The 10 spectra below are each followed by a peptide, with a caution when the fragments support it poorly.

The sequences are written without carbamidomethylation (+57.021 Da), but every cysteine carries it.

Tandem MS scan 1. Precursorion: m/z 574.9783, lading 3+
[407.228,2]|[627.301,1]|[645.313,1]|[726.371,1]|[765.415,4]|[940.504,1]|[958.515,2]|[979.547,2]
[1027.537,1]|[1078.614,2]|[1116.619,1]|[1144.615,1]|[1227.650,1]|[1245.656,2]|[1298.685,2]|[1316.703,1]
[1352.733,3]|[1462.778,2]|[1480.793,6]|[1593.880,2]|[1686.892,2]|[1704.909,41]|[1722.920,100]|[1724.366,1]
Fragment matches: [(407.228, "y(3)"), (627.301, "b(5)-H2O"), (645.313, "b(5)"), (726.371, "b(6)-H2O"), (765.415, "y(7)"), (940.504, "b(7)-H2O"), (958.515, "b(7)"), (979.547, "y(8)"), (1027.537, "b(8)-H2O"), (1078.614, "y(9)"), (1116.619, "a(9)"), (1144.615, "b(9)"), (1227.650, "b(10)-H2O"), (1245.656, "b(10)"), (1298.685, "b(11)-H2O"), (1316.703, "b(11)"), (1352.733, "y(11)"), (1462.778, "y(12)-H2O"), (1480.793, "y(12)"), (1593.880, "y(13)"), (1722.920, "precursor")]
Proposed sequence: ELQHHVK[+86.0368]SVTAPYK (prob. 90%)
Calculated monoisotopic mass: 1721.9101 Da
From protein: Acyl-coenzyme A synthetase ACSM1, mitochondrial (Acsm1, Q91VA0)
Organism: Mus musculus

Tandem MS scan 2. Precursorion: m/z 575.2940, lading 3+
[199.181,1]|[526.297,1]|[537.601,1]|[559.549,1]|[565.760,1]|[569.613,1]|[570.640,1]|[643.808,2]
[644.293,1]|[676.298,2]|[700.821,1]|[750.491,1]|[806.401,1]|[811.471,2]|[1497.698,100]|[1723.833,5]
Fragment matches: [(199.181, "a(2)"), (526.297, "y(4)"), (537.601, "y(13)³⁺"), (569.613, "precursor-NH3³⁺"), (643.808, "y(10)²⁺"), (700.821, "y(11)²⁺"), (811.471, "y(6)"), (1497.698, "y(12)")]
Proposed sequence: LLPNEDCAK[+86.0368]AHIEK (prob. 40%)

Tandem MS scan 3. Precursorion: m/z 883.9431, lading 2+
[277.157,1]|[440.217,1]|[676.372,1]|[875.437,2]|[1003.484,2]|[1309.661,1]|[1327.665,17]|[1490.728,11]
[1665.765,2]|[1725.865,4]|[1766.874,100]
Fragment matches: [(277.157, "b(2)"), (440.217, "b(3)"), (1003.484, "y(8)"), (1309.661, "y(11)-H2O"), (1327.665, "y(11)"), (1490.728, "y(12)"), (1766.874, "precursor")]
Proposed sequence: YLYPNIDK[+86.0368]DHAFGK (prob. 35%)

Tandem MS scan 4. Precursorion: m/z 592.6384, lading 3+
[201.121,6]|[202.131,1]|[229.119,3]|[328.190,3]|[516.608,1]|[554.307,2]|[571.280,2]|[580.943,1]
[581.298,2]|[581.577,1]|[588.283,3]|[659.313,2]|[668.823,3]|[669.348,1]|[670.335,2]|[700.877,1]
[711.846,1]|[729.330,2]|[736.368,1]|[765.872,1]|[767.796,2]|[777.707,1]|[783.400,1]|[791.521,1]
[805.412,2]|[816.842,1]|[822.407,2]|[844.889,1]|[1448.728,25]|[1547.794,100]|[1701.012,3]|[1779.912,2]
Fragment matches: no assignments
Proposed sequence: unidentified

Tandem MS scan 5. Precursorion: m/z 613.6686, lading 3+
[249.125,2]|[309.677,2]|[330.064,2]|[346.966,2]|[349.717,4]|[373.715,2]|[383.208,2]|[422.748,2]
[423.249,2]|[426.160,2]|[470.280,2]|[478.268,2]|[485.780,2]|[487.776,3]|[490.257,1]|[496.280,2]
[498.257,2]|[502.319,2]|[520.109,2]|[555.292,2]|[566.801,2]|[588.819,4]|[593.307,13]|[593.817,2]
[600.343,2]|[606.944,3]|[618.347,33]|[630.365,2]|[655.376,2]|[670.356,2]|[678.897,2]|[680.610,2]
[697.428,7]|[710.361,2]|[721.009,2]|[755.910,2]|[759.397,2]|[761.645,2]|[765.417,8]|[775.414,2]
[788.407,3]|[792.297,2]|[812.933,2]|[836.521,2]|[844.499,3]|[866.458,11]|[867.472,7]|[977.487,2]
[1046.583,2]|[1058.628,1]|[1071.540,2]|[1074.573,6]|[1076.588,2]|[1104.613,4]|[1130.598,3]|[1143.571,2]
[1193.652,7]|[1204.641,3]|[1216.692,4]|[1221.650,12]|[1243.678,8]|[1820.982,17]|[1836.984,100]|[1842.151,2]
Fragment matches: [(309.677, "y(6)²⁺"), (383.208, "y(7)²⁺"), (422.748, "b(7)²⁺"), (423.249, "b(7)²⁺ M+1"), (478.268, "b(8)-H2O²⁺"), (498.257, "y(9)²⁺"), (600.343, "y(6)-H2O"), (618.347, "y(6)"), (697.428, "b(6)"), (765.417, "y(7)"), (812.933, "y(15)²⁺"), (844.499, "b(7)"), (866.458, "y(8)"), (977.487, "y(9)-H2O"), (1046.583, "a(9)"), (1074.573, "b(9)"), (1193.652, "a(10)"), (1204.641, "b(10)-NH3"), (1221.650, "b(10)")]
Proposed sequence: K[+86.0368]SPGLKFETFPTSVSK (prob. 35%)

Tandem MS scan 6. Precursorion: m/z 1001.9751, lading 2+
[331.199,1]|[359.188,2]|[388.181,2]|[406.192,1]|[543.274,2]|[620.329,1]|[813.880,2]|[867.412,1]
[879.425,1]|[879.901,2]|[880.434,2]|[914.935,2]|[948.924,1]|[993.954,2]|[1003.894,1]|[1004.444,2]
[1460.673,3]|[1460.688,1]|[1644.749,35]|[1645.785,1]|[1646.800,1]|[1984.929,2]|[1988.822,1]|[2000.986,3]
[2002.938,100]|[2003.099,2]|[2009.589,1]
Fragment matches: [(331.199, "a(4)"), (359.188, "b(4)"), (388.181, "y(4)-H2O"), (406.192, "y(4)"), (543.274, "b(6)"), (620.329, "y(6)"), (813.880, "y(14)-H2O²⁺"), (879.425, "y(15)²⁺"), (914.935, "y(16)²⁺"), (1460.673, "y(12)"), (1644.749, "y(14)"), (2002.938, "precursor")]
Proposed sequence: SSAIPSPCGK[+72.0211]YYTLN[+0.9840]GSK (prob. 40%)

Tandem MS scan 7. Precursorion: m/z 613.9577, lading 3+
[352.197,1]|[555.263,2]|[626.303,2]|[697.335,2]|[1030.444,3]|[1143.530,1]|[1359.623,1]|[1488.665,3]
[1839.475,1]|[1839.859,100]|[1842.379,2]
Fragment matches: [(352.197, "b(2)"), (555.263, "y(4)"), (626.303, "y(5)"), (697.335, "y(6)"), (1030.444, "b(8)"), (1143.530, "b(9)"), (1359.623, "y(12)"), (1488.665, "y(13)"), (1839.859, "precursor")]
Proposed sequence: K[+86.0368]HEAFESDLAAHQDR (prob. 40%)

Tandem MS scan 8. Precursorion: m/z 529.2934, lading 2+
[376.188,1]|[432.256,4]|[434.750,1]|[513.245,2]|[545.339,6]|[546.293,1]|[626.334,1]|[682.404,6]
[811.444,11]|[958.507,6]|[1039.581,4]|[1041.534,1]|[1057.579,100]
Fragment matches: [(376.188, "b(3)"), (432.256, "y(3)"), (513.245, "b(4)"), (545.339, "y(4)"), (626.334, "b(5)"), (682.404, "y(5)"), (811.444, "y(6)"), (958.507, "y(7)"), (1057.579, "precursor")]
Proposed sequence: VFEHIGK[+72.0211]R (prob. 90%)
Calculated monoisotopic mass: 1056.5716 Da

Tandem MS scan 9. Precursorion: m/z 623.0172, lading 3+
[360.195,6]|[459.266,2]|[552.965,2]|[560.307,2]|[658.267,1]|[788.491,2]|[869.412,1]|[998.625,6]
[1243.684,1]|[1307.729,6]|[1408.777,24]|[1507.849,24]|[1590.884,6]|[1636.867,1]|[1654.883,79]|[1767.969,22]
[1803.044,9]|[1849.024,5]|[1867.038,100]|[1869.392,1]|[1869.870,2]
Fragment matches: [(360.195, "b(3)"), (459.266, "b(4)"), (560.307, "b(5)"), (788.491, "y(7)"), (869.412, "b(8)"), (998.625, "y(9)"), (1307.729, "y(12)"), (1408.777, "y(13)"), (1507.849, "y(14)"), (1590.884, "y(15)-CH4SO"), (1636.867, "y(15)-H2O"), (1654.883, "y(15)"), (1767.969, "y(16)"), (1867.038, "precursor")]
Proposed sequence: VIM[+15.9949]VTGDHPITAK[+86.0368]AIAK (prob. 35%)

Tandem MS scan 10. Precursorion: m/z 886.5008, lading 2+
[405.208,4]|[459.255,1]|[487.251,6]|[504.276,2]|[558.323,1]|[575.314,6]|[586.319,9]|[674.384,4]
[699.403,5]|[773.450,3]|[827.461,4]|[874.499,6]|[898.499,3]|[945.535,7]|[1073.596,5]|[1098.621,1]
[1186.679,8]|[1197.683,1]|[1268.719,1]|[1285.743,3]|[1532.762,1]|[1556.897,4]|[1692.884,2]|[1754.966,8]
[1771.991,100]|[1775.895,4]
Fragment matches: [(405.208, "y(5)"), (459.255, "a(4)"), (487.251, "b(4)"), (504.276, "y(6)"), (558.323, "a(5)"), (575.314, "y(7)"), (586.319, "b(5)"), (674.384, "y(8)"), (699.403, "b(6)"), (773.450, "y(9)"), (827.461, "b(7)"), (874.499, "y(10)"), (898.499, "b(8)"), (945.535, "y(11)"), (1073.596, "y(12)"), (1098.621, "b(10)"), (1186.679, "y(13)"), (1197.683, "b(11)"), (1268.719, "b(12)"), (1285.743, "y(14)"), (1556.897, "y(16)"), (1771.991, "precursor")]
Proposed sequence: SQGK[+86.0368]VLQATVVAVGSGGK (prob. 85%)
Calculated monoisotopic mass: 1770.9840 Da

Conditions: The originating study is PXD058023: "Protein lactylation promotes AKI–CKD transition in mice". Sample origin: Mus musculus. For digestion, trypsin was used. The measurements were made on timsTOF Pro. Fragment peaks have been charge-reduced to 1+ wherever their charge could be determined.